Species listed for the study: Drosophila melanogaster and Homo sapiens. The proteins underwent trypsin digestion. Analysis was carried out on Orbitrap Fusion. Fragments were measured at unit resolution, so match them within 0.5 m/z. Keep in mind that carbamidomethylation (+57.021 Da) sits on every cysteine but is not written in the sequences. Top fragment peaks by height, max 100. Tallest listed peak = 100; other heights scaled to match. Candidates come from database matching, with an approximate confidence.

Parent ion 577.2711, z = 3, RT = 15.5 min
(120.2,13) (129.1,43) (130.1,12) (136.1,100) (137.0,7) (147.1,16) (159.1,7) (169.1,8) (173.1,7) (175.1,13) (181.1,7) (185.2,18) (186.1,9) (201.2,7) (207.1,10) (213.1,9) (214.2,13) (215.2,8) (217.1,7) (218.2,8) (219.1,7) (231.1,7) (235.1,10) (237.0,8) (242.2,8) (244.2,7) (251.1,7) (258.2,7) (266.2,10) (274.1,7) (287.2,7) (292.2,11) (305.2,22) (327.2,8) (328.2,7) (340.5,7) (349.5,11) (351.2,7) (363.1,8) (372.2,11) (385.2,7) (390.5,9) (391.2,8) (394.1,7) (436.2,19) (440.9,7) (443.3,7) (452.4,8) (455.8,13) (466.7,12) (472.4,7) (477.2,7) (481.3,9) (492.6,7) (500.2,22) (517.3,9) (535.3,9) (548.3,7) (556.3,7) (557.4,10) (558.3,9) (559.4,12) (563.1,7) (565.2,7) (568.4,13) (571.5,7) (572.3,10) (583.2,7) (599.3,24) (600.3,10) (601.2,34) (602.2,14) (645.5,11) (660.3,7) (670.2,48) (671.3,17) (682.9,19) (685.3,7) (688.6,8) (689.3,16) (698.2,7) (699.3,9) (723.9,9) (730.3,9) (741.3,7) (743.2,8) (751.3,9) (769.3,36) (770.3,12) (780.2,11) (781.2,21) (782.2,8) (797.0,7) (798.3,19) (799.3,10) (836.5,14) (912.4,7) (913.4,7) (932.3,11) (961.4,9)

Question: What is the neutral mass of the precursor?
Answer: 1728.791 Da, the result of (m/z minus 1.00728) times 3.

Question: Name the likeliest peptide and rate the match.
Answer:
- AYHQTPAYQAYMSAK (0.99)

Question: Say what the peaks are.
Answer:
ion	m/z
y1-H2O	129.1
imm. Y	136.1
y1	147.1
a2	207.1
b2-H2O	217.1
y2	218.2
b2	235.1
y3-H2O	287.2
y3	305.2
b3	372.2
b7++	385.2
y4	436.2
b8++	466.7
y8++	481.3
b4	500.2
b10-H2O++	557.4
y10++	565.2
b5-H2O	583.2
y5	599.3
y5 isotope	600.3
b5	601.2
b5 isotope	602.2
y6	670.2
y6 isotope	671.3
b6	698.2
b7-H2O	751.3
b7	769.3
b7 isotope	770.3
y7	798.3
y7 isotope	799.3
b8	932.3
y8	961.4

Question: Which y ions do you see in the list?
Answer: y1, y2, y3, y4, y5, y6, y7, y8 and y10.

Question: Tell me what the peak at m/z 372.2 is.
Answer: It is b3 at m/z 372.2: the first 3 residues (AYH), charge 1+.